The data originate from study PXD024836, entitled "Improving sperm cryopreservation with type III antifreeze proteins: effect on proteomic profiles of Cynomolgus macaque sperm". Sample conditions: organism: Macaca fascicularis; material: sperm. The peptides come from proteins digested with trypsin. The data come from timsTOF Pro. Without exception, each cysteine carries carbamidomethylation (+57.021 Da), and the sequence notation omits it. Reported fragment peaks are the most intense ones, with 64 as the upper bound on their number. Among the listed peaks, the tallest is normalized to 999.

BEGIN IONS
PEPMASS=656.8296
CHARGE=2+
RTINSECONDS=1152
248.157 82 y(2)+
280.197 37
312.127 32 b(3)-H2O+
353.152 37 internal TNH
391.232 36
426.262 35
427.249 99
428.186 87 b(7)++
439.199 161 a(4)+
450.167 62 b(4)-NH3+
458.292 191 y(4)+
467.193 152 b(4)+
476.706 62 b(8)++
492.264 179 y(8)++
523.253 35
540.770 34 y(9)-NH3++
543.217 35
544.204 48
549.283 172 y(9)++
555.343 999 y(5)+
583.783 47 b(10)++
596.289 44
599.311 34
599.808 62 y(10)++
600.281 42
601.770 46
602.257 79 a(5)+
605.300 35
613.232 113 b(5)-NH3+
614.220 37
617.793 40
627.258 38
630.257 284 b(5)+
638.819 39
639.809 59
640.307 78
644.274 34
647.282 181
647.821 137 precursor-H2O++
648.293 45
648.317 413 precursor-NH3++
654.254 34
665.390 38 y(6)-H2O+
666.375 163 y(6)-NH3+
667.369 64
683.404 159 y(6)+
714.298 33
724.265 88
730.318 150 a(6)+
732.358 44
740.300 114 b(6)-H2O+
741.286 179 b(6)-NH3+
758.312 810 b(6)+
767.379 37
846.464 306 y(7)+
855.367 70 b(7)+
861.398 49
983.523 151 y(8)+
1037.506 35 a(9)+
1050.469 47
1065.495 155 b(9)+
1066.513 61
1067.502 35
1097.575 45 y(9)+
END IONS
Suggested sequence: NTNHYQPPLTK (confidence 0.99)
Modified residues: none
Molecular formula: C58H89N17O18
Calculated mass: 1311.6571 Da
Precursor error: -9.5 ppm
Bond coverage: 10 of 10
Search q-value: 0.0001
Neutral mass: 1311.645 Da